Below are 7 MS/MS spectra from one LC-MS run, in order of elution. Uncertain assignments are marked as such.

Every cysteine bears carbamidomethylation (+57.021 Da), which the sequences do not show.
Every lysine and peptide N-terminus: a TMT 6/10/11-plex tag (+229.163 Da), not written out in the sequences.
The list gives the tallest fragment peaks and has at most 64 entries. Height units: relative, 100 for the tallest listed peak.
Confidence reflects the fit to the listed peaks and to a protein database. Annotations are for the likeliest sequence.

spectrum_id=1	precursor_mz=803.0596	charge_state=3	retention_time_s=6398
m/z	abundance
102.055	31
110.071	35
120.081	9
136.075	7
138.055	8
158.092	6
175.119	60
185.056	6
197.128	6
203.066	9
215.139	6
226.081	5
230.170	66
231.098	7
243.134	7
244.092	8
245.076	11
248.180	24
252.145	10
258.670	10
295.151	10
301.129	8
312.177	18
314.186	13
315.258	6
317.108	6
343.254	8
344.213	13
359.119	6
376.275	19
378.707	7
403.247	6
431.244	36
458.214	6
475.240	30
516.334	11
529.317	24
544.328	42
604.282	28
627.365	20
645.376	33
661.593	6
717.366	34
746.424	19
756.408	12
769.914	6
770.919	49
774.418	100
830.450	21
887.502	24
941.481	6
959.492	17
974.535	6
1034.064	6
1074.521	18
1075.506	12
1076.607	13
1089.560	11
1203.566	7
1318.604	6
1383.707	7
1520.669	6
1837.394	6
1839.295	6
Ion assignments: y1 +R = 175.12; y2 +H = 312.18; y3 +Y = 475.24; y4 +E = 604.28; y5 +L = 717.37; y6 +L = 830.45; y7 +E = 959.49; y8 +D = 1074.52; y9 +E = 1203.57; b1 +N = 344.21; b2 +S = 431.24; b3 +I = 544.33; b4 +T = 645.38; b5 +E = 774.42; b6 +I = 887.50; b7 +S = 974.54; b8 +D = 1089.56; y1-NH3 = 158.09; y2-NH3 = 295.15; y3-NH3 = 458.21; y7-H2O = 941.48; b4-H2O = 627.37; b5-H2O = 756.41; a2 = 403.25; a3 = 516.33; a5 = 746.42; internal SD-H2O = 185.06; internal IT-H2O = 197.13; internal SD = 203.07; internal IT = 215.14; internal NE-H2O = 226.08; internal TE = 231.10; internal EI = 243.13; internal NE = 244.09; internal ED = 245.08; internal YH = 301.13; internal SDN = 317.11; internal DNE = 359.12; immonium E = 102.06; immonium H = 110.07; immonium Y = 136.08; intact tag = 230.17
Peptide candidates:
#1 NSITEISDNEDELLEYHR picked at isotope +1 [95%]
#2 NSITEISDN[+0.9840]EDELLEYHR [5%]

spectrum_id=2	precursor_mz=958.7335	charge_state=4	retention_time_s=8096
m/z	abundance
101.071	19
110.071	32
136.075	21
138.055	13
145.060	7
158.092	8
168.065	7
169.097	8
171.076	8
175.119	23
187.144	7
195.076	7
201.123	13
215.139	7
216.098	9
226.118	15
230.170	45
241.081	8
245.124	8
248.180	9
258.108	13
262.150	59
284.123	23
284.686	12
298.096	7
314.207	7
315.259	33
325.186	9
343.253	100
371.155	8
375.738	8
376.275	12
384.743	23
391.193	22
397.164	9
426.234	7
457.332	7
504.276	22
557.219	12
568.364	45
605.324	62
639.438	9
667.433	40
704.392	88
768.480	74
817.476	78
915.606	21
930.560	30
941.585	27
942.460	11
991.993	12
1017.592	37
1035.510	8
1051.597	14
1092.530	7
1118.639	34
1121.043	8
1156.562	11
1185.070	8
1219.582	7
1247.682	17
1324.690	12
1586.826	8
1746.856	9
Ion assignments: y1 +R = 175.12; y2 +S = 262.15; y3 +E = 391.19; y4 +I = 504.28; y5 +T = 605.32; y6 +V = 704.39; y7 +I = 817.48; y8 +L = 930.56; y9 +S = 1017.59; y10 +T = 1118.64; y11 +E = 1247.68; b1 +I = 343.25; b3 +PQ = 568.36; b4 +V = 667.43; b5 +T = 768.48; b8 +PAD = 1051.60; b11 +SGE = 1324.69; b13 +YV = 1586.83; b14 +C = 1746.86; b15++ +H = 942.46; b16++ +V = 991.99; b17++ +S = 1035.51; b18++ +N = 1092.53; b19++ +G = 1121.04; b20++ +A = 1156.56; b21++ +G = 1185.07; y1-NH3 = 158.09; y2-NH3 = 245.12; b22-H2O++ = 1219.58; a1 = 315.26; a4 = 639.44; internal SG = 145.06; internal PA = 169.10; internal TI-CO = 187.14; internal VT = 201.12; internal TI = 215.14; internal SQ = 216.10; internal PQ = 226.12; internal QE = 258.11; internal PAD = 284.12; internal CH = 298.10; internal SLI = 314.21; internal PQV = 325.19; internal PADS = 371.16; internal VCH = 397.16; internal PQVT = 426.23; internal PADSGE = 557.22; immonium Q = 101.07; immonium H = 110.07; immonium Y = 136.08; intact tag = 230.17
Peptide candidates:
#1 IPQVTPADSGEYVCHVSNGAGSQETSLIVTIESR picked at isotope +1 [98%]

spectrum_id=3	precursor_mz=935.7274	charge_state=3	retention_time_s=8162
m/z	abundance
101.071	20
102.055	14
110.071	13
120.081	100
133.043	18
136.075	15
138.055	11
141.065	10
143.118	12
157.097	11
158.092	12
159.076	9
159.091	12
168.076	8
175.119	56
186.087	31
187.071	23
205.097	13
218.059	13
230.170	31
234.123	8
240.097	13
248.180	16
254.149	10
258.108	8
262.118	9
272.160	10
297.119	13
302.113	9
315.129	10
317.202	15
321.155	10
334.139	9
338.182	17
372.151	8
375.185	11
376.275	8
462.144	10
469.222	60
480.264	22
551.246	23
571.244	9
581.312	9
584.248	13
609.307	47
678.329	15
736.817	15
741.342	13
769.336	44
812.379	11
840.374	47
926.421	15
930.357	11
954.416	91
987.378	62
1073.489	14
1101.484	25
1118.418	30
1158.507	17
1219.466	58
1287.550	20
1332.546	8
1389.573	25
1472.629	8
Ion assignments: y1 +R = 175.12; y2 +Y = 338.18; y3 +M = 469.22; y4 +D = 584.25; y6 +CW = 930.36; y7 +G = 987.38; y8 +M = 1118.42; y9 +T = 1219.47; y10 +I = 1332.55; y11 +G = 1389.57; b1 +S = 317.20; b2 +Y = 480.26; b3 +E = 609.31; b4 +C = 769.34; b5 +A = 840.37; b6 +N = 954.42; b7 +F = 1101.48; b8 +G = 1158.51; b9 +E = 1287.55; b11 +QG = 1472.63; y1-NH3 = 158.09; y2-NH3 = 321.16; a3 = 581.31; a4 = 741.34; a5 = 812.38; a6 = 926.42; a7 = 1073.49; internal GE-CO = 159.08; internal AN = 186.09; internal GE = 187.07; internal FG = 205.10; internal GC = 218.06; internal NF-CO = 234.12; internal EQ-H2O = 240.10; internal GIT-H2O = 254.15; internal EQ = 258.11; internal NF = 262.12; internal GIT = 272.16; internal GEQ-H2O = 297.12; internal WD = 302.11; internal GEQ = 315.13; internal FGE = 334.14; internal GEQG = 372.15; internal CWD = 462.14; immonium Q = 101.07; immonium E = 102.06; immonium F = 120.08; immonium C(cam) = 133.04; immonium Y = 136.08; immonium W = 159.09; intact tag = 230.17
Peptide candidates:
#1 SYECANFGEQGITMGCWDMYR picked at isotope +1 [99%]

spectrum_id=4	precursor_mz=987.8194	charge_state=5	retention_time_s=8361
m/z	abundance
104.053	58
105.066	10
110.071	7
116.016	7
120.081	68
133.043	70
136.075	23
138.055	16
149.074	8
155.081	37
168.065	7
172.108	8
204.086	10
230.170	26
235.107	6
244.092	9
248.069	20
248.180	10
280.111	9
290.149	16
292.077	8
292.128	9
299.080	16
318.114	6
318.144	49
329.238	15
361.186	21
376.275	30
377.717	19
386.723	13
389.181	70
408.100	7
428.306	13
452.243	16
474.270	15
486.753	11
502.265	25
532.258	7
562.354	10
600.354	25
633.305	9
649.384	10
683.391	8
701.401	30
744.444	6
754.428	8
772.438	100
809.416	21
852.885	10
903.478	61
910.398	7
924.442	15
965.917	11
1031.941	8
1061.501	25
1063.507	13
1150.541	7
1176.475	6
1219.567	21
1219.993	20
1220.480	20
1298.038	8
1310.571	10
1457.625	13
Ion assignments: y1 +K = 376.28; y2 +W = 562.35; y3 +S = 649.38; y4 +C = 809.42; y5 +D = 924.44; y6 +H = 1061.50; y8 +GT = 1219.57; b1 +V = 329.24; b2 +V = 428.31; b4 +GD = 600.35; b5 +T = 701.40; b6 +A = 772.44; b7 +M = 903.48; b8 +C = 1063.51; b9 +S = 1150.54; b10 +C = 1310.57; b5-H2O = 683.39; b6-H2O = 754.43; a6 = 744.44; internal YA = 235.11; internal DQ = 244.09; internal CS = 248.07; internal MC = 292.08; internal GYA = 292.13; internal MAD = 318.11; internal FP[+15.9949]G = 318.14; internal CSC = 408.10; immonium M = 104.05; immonium H = 110.07; immonium F = 120.08; immonium C(cam) = 133.04; immonium Y = 136.08; intact tag = 230.17
Peptide candidates:
#1 VVGDTAMCSCFP[+15.9949]GYAIMADGVSCEDQDECLMGTHDCSWK picked at isotope +1 [55%]
#2 VVGDTAMCSCFPGYAIMADGVSCEDQDECLM[+15.9949]GTHDCSWK picked at isotope +1 [20%]
#3 VVGDTAMCSCFPGYAIM[+15.9949]ADGVSCEDQDECLMGTHDCSWK picked at isotope +1 [10%]

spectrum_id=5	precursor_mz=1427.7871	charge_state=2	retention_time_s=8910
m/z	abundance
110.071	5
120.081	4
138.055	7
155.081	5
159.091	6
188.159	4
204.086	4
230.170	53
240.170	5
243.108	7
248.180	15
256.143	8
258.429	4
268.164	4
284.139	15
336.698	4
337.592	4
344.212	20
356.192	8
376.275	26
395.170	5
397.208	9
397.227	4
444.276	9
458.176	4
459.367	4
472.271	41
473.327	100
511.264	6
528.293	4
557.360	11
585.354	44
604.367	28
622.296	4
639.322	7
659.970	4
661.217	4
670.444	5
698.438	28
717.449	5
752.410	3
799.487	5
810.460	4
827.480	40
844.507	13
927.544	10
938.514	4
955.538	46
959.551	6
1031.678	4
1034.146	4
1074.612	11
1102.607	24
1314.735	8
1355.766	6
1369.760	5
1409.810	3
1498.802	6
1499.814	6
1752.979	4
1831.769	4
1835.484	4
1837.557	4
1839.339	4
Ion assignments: y1 +K = 376.28; y2 +P = 473.33; y3 +M = 604.37; y4 +I = 717.45; y6 +NQ = 959.55; y9 +PWL = 1355.77; b1 +N = 344.21; b2 +Q = 472.27; b3 +L = 585.35; b4 +L = 698.44; b5 +E = 827.48; b6 +Q = 955.54; b7 +F = 1102.61; b10 +PGI = 1369.76; b11 +E = 1498.80; b5-NH3 = 810.46; b6-NH3 = 938.51; a2 = 444.28; a3 = 557.36; a4 = 670.44; a5 = 799.49; a6 = 927.54; a7 = 1074.61; internal PG = 155.08; internal NQ = 243.11; internal PW-CO = 256.14; internal PGI = 268.16; internal PW = 284.14; internal LNQ = 356.19; internal PGIE = 397.21; internal PWLN = 511.26; internal PWLNQ = 639.32; internal PWLNQI = 752.41; immonium F = 120.08; immonium W = 159.09; intact tag = 230.17; b11 13C = 1499.81
Peptide candidates:
#1 NQLLEQFPGIEPWLNQIMPK picked at isotope +1 [99%]

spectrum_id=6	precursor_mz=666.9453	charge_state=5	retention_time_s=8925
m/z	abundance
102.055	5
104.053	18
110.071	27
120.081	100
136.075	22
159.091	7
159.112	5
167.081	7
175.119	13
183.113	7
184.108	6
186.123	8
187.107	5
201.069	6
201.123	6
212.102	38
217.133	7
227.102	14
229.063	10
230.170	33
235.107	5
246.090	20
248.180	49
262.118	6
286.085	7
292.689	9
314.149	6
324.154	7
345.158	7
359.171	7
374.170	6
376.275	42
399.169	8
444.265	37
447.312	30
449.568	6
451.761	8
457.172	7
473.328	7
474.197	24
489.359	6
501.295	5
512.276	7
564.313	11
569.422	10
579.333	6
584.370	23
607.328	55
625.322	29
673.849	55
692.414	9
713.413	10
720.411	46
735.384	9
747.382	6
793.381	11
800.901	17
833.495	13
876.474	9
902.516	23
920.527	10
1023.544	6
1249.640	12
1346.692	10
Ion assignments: y1 +K = 376.28; y2 +A = 447.31; y3 +H = 584.37; y3++ = 292.69; y4 +E = 713.41; y5 +Y = 876.47; y6 +F = 1023.54; y6++ = 512.28; y8 +PE = 1249.64; y8++ = 625.32; y9 +P = 1346.69; y9++ = 673.85; y9+++ = 449.57; y10++ +F = 747.38; b2 +VD = 444.27; b3 +Y = 607.33; b4 +I = 720.41; b5 +L = 833.50; b6 +S = 920.53; b6-H2O = 902.52; a3 = 579.33; a4 = 692.41; internal SV-CO = 159.11; internal LS-H2O = 183.11; internal PN-CO = 184.11; internal SV = 187.11; internal LS = 201.12; internal PN = 212.10; internal PE = 227.10; internal MN = 246.09; internal NF = 262.12; internal PPE = 324.15; internal VMN = 345.16; internal PNF = 359.17; internal PEF = 374.17; internal PNFD = 474.20; immonium E = 102.06; immonium M = 104.05; immonium H = 110.07; immonium F = 120.08; immonium Y = 136.08; intact tag = 230.17
Peptide candidates:
#1 VDYILSVMNVPNFDFPPEFYEHAK picked at isotope +1 [95%]

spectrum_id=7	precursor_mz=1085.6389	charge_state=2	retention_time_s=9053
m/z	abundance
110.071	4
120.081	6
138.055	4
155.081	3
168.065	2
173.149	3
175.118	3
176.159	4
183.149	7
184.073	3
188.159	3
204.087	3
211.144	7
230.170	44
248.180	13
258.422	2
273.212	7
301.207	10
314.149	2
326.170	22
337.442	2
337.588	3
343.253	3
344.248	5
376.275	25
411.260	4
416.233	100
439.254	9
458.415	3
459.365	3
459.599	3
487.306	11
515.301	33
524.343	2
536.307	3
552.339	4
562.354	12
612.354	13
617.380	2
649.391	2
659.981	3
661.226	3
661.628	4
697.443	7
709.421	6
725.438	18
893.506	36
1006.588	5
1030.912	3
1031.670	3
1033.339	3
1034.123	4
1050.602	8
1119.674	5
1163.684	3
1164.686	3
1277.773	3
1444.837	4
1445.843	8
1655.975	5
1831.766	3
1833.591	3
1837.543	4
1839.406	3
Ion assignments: y1 +K = 376.28; y2 +W = 562.35; y3 +F = 709.42; y5 +PS = 893.51; y6 +L = 1006.59; y7 +L = 1119.67; y10 +PLD = 1444.84; b1 +A = 301.21; b2 +D = 416.23; b3 +V = 515.30; b4 +P = 612.35; b5 +L = 725.44; b8 +PLD = 1050.60; b9 +L = 1163.68; a1 = 273.21; a3 = 487.31; a5 = 697.44; internal PL-CO = 183.15; internal PL = 211.14; internal PLD = 326.17; internal LLPS = 411.26; internal LPLD = 439.25; internal PLPLD = 536.31; internal PLDLL = 552.34; internal PLPLDL = 649.39; immonium F = 120.08; intact tag = 230.17; b9 13C = 1164.69; y10 13C = 1445.84
Peptide candidates:
#1 ADVPLPLDLLPSFWK picked at isotope +1 [99%]

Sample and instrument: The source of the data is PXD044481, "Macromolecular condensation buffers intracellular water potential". The sample was prepared from Mus musculus. Experimental condition: material: primary lung fibroblasts; tmt channels: control, hypoosmotic, hyperosmotic, low temperature, high temperature (duplicates) mixed in one run. Proteins were cut into peptides with trypsin. Setup: Q Exactive, HCD.